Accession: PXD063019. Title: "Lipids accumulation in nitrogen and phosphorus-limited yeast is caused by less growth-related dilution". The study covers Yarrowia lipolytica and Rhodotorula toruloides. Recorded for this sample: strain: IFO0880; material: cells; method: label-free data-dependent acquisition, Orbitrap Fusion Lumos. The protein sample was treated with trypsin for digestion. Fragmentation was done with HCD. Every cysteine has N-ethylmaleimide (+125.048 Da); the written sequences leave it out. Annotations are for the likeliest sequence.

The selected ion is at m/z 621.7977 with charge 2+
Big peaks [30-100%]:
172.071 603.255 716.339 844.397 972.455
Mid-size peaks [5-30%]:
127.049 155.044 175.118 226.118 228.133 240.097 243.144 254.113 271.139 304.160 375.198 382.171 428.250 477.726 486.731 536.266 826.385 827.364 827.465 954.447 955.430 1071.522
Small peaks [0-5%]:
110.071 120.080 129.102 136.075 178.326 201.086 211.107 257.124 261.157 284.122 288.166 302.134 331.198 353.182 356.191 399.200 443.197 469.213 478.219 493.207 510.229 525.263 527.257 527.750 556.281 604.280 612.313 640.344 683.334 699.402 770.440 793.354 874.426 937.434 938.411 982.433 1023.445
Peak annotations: 175.118 y1, 304.160 y2, 375.198 y3, 603.255 y4, 716.339 y5, 844.397 y6, 972.455 y7, 486.731 y7^2+, 1071.522 y8, 536.266 y8^2+, 172.071 b2, 271.139 b3, 399.200 b4, 527.257 b5, 640.344 b6, 826.385 y6-H2O, 827.364 y6-NH3, 954.447 y7-H2O, 955.430 y7-NH3, 477.726 y7-H2O^2+, 478.219 y7-NH3^2+, 527.750 y8-NH3^2+, 155.044 b2-NH3, 254.113 b3-NH3, 382.171 b4-NH3, 510.229 b5-NH3, 243.144 a3, 201.086 int. AE, 228.133 int. VQ, 257.124 int. QQ, 356.191 int. VQQ
Putative IDs:
1) GNVQQLCAER [very high]
Molecular formula: C50H83N17O18S
Explained intensity: 79%
Cleavages seen: 8 of 9